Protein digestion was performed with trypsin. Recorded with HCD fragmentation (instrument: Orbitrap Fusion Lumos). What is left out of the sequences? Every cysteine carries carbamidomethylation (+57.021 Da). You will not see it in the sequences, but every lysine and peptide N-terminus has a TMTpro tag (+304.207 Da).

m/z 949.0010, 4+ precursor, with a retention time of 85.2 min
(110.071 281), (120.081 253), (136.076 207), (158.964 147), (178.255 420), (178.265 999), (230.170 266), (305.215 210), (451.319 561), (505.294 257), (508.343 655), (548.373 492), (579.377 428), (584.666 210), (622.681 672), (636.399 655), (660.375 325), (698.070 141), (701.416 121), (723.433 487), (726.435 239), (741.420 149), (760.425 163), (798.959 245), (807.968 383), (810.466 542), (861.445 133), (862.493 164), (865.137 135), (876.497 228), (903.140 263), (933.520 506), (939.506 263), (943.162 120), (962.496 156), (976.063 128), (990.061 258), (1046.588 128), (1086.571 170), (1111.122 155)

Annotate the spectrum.
451.319,y1 +K
508.343,y2 +G
579.377,y3 +A
636.399,y4 +G
723.433,y5 +S
810.466,y6 +S
939.506,y7 +E
1086.571,y8 +F
726.435,b7++
807.968,b8++ +Y
876.497,b9++ +H
584.666,b9+++
933.520,b10++ +N
622.681,b10+++
990.061,b11++ +L
660.375,b11+++
698.070,b12+++ +L
1111.122,b13++ +E
903.140,b18+++
798.959,b8-H2O++
110.071,immonium H
120.081,immonium F
136.076,immonium Y
305.215,tag ion

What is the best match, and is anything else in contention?
LEKEIETYHNLLEGGQEDFESSGAGK, probability 0.99

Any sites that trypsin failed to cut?
Yes; the enzyme missed 1, after K3.

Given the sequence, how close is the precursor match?
Error +1.9 ppm vs. calculated m/z 948.9992.

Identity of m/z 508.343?
The ion y2 accounts for m/z 508.343: the last 2 residues (GK), charge 1+.